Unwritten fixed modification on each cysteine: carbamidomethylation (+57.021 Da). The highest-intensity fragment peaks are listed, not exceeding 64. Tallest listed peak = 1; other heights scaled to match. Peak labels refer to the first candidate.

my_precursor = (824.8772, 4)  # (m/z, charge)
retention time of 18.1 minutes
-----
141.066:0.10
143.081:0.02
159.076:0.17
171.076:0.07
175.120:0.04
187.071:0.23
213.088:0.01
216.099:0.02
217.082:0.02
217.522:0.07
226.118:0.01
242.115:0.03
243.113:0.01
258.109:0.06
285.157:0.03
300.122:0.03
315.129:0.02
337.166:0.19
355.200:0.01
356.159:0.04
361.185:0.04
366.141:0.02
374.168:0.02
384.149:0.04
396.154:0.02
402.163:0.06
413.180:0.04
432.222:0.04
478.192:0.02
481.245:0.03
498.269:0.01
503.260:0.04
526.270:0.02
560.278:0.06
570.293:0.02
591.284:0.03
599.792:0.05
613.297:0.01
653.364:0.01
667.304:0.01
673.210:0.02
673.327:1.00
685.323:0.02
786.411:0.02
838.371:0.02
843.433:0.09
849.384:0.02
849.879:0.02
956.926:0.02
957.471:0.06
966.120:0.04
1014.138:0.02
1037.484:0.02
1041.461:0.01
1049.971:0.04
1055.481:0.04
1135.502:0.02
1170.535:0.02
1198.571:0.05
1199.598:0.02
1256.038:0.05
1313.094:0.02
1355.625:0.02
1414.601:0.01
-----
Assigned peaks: 175.12 (y(1) +R); 361.19 (y(3) +GE); 432.22 (y(4) +A); 503.26 (y(5) +A); 560.28 (y(6) +G); 673.33 (y(7) +P[Oxidation]); 337.17 (y(7)++); 786.41 (y(8) +L); 843.43 (y(9) +G); 957.47 (y(10) +N); 1198.57 (y(13) +P[Oxidation]GA); 599.79 (y(13)++); 1037.48 (y(34)+++); 187.07 (b(2) +GE); 258.11 (b(3) +A); 315.13 (b(4) +G); 402.16 (b(5) +S); 685.32 (b(8) +P[Oxidation]GI); 1355.63 (b(15)); 956.93 (b(21)++); 1049.97 (b(23)++ +GE); 1170.54 (b(26)++ +P[Oxidation]GA); 1256.04 (b(28)++ +NG); 1041.46 (b(35)+++); 591.28 (y(13)-NH3++); 384.15 (b(5)-H2O); 667.30 (b(8)-H2O); 159.08 (a(2)); 374.17 (a(5)); 143.08 (int. AA); 171.08 (int. P[Oxidation]G); 216.10 (int. AGS); 242.12 (int. AGP[Oxidation]); 285.16 (int. NGL); 300.12 (int. P[Oxidation]GE); 355.20 (int. P[Oxidation]GIA); 356.16 (int. P[Oxidation]GAN); 413.18 (int. P[Oxidation]GANG)
Top candidate: GEAGSP[Oxidation]GIAGP[Oxidation]KGEDGKDGSP[Oxidation]GEP[Oxidation]GANGLP[Oxidation]GAAGER - 0.40; alternatively another sequence or form - 0.60
Neutral mass: 3295.480 Da

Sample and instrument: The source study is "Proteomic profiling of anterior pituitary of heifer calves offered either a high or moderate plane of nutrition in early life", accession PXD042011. The sample material stems from Bos taurus. Conditions of this sample: material: anterior pituitary; treatment: high plane of nutrition; time: 21 weeks of age. Enzyme used for proteolysis: trypsin. The mass spectrometer used was Q Exactive HF, with HCD as the fragmentation method.